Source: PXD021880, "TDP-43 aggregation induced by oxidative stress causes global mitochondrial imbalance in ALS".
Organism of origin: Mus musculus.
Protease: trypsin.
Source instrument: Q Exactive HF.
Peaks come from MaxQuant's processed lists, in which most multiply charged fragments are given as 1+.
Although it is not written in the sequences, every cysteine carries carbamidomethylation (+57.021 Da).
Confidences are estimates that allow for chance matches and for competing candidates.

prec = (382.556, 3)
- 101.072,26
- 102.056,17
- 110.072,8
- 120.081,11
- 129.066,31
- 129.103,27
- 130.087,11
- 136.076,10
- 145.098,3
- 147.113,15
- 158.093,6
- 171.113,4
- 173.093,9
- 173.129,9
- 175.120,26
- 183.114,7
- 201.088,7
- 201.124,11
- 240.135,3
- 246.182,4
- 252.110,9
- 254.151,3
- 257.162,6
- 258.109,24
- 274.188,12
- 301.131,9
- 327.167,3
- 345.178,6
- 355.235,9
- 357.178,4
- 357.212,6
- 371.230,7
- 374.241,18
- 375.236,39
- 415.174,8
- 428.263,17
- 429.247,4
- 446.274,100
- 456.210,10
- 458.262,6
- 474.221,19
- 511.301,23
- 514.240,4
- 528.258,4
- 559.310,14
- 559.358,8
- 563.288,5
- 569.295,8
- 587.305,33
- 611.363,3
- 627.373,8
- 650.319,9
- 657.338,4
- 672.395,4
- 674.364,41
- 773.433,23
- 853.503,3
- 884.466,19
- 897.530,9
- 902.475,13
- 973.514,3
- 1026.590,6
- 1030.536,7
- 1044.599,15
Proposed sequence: TDKELIATVR
Confidence: 0.99
Mods: none
Calculated monoisotopic mass: 1144.6452 Da
Bonds covered: 8 of 9
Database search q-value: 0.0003
Organism: Mus musculus
Neutral mass: 1144.646 Da
Matched peaks:
175.12	y1
274.19	y2
375.24	y3
446.27	y4
559.36	y5
1044.60	y9
345.18	b3
173.09	b3^2
474.22	b4
587.31	b5
158.09	y1-17
257.16	y2-17
428.26	y4-18
429.25	y4-17
1026.59	y9-18
327.17	b3-18
456.21	b4-18
569.30	b5-18
559.31	a5
371.23	int KEL
102.06	imm(E)